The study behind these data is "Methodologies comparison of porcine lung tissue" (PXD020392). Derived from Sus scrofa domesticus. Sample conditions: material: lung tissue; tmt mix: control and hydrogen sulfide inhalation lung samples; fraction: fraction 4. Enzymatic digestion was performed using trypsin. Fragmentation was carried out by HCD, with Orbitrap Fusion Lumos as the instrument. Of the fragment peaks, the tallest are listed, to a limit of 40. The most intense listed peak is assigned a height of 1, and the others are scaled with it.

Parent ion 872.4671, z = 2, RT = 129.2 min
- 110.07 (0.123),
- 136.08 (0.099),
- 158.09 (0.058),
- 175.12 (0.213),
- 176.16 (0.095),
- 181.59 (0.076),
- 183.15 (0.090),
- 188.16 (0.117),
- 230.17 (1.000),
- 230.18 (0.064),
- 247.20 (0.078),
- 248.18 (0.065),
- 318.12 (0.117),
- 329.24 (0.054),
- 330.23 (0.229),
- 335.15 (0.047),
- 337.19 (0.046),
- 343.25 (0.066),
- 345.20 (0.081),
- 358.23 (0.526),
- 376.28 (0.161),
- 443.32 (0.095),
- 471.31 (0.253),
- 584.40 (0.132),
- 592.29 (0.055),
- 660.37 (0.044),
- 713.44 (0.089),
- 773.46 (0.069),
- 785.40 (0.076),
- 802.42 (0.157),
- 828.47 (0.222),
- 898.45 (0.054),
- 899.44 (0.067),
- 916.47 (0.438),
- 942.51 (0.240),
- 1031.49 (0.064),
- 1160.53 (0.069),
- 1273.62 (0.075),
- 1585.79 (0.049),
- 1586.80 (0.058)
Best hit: (+229.16)-QIIEDNPLGSLC(+57.02)R - very strong
Chemical formula: C71[13C]4H127N20[15N]O24S | Monoisotopic mass: 1742.9188 Da | Mass error: +0.5 ppm | Matched intensity: 75% | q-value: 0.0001 | Neutral mass: 1742.920 Da
Fragment assignments: 230.17 -> whole tag; 358.23 -> b1; 916.47 -> y8; 471.31 -> b2; 942.51 -> b6; 330.23 -> a1; 828.47 -> b5; 175.12 -> y1; 802.42 -> y7; 584.40 -> b3; 318.12 -> y2-NH3; 443.32 -> a2; 713.44 -> b4; 785.40 -> y7-NH3; 1273.62 -> y11; 1160.53 -> y10; 899.44 -> y8-NH3; 1031.49 -> y9; 158.09 -> y1-NH3; 592.29 -> y5; 898.45 -> y8-H2O; 335.15 -> y2